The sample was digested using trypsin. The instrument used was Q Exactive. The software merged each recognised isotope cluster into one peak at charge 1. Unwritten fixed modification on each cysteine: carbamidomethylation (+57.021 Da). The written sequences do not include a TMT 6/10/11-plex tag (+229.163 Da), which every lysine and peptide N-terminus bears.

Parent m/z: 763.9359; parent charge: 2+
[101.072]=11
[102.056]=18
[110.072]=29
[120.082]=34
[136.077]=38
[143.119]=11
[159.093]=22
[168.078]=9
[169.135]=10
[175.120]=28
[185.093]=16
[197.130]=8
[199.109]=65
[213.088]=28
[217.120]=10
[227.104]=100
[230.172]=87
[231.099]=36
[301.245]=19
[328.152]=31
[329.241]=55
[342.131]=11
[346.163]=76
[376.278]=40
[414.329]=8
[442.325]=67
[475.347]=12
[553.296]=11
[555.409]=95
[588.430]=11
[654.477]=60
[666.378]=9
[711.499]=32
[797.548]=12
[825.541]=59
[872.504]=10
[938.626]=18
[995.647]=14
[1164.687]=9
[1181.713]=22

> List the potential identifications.
* VILVGNLGADPET 99%

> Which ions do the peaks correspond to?
346.16 y3; 329.24 b1; 442.33 b2; 555.41 b3; 654.48 b4; 711.50 b5; 825.54 b6; 938.63 b7; 995.65 b8; 1181.71 b10; 102.06 y1-H2O; 231.10 y2-H2O; 328.15 y3-H2O; 1164.69 b10-NH3; 301.25 a1; 414.33 a2; 797.55 a6; 185.09 int DP-CO; 199.11 int PE-CO; 213.09 int DP; 227.10 int PE; 342.13 int DPE; 230.17 intact tag

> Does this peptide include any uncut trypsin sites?
Count: 0.